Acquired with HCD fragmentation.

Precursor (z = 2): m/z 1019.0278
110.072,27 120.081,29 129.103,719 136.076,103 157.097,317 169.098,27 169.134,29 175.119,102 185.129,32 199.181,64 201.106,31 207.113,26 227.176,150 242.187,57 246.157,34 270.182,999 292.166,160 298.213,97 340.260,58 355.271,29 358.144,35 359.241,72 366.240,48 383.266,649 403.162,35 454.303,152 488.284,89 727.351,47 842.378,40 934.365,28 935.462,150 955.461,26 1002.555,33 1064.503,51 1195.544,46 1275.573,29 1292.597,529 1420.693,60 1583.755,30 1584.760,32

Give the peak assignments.
175.119 [y1]; 246.157 [y2]; 359.241 [y3]; 488.284 [y4]; 935.462 [y8]; 1064.503 [y9]; 1195.544 [y10]; 1292.597 [y11]; 1420.693 [y12]; 1583.755 [y13]; 157.097 [b1]; 270.182 [b2]; 383.266 [b3]; 454.303 [b4]; 1275.573 [y11-17]; 129.103 [a1]; 242.187 [a2]; 355.271 [a3]; 185.129 [int(LA)]; 199.181 [int(LL-28)]; 227.176 [int(LL)]; 292.166 [int(YK)]; 298.213 [int(LLA)]; 358.144 [int(PME)]; 120.081 [Imm-F]; 136.076 [Imm-Y]; 1584.760 [y13 M+1]

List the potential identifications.
(carb)-LLLAYKPMEGNFEEIAR (firm)

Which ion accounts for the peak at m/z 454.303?
mz=454.303; ion=b4; description=the first 4 residues (LLLA), charge 1+